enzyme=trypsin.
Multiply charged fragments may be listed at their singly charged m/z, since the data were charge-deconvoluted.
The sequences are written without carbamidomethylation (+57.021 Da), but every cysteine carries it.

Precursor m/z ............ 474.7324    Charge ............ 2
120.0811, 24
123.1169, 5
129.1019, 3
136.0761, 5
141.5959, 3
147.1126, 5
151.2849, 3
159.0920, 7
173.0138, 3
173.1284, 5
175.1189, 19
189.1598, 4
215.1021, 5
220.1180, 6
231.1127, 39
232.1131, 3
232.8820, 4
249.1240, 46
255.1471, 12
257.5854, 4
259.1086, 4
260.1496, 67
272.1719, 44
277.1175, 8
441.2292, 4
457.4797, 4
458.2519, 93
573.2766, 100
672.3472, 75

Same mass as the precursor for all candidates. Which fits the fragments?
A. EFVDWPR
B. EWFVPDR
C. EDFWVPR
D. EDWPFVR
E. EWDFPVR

Choose A, EFVDWPR. How many b and y ions match? 6 for A, 1 for B, 2 for C, 1 for D and 1 for E.

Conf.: high
Annotation: 573.28 (y4); 458.25 (y3); 672.35 (y5); 249.12 (a2); 272.17 (y2); 120.08 (imm F); 175.12 (y1); 255.15 (y2-NH3); 277.12 (b2); 159.09 (imm W); 215.10 (int VD); 441.23 (y3-NH3); 259.11 (b2-H2O)